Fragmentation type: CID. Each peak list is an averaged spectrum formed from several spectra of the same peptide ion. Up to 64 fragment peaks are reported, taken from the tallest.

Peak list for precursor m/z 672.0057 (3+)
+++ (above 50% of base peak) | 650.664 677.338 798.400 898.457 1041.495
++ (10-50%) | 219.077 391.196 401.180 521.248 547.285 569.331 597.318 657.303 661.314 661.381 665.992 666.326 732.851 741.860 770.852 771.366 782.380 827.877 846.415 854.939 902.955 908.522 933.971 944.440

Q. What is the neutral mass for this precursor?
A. 2012.995 Da, i.e. (m/z − 1.00728) × 3.

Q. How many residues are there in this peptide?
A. The peptide has 18 residues.

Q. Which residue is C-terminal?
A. Residue: lysine (K).

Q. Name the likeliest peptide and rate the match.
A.
1) M(+15.99)ASILEPSKPSYFPAMTK 99%

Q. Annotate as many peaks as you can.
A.
547.285: y5
944.440: y8
1041.495: y9
521.248: y9 2+
677.338: y12 2+
741.860: y13 2+
798.400: y14 2+
854.939: y15 2+
898.457: y16 2+
933.971: y17 2+
219.077: b2
661.314: b6
732.851: y13-H2O 2+
401.180: b4-H2O
597.318: b6-CH4SO
650.664: parent-CH4SO 3+
665.992: parent-H2O 3+
666.326: parent-NH3 3+

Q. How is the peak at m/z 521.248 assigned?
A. Ion y9 2+ is the peak at m/z 521.248: the last 9 residues (PSYFPAMTK), charge 2+.

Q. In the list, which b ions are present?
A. b2 and b6.

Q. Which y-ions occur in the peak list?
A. y5, y8, y9, y12, y13, y14, y15, y16 and y17.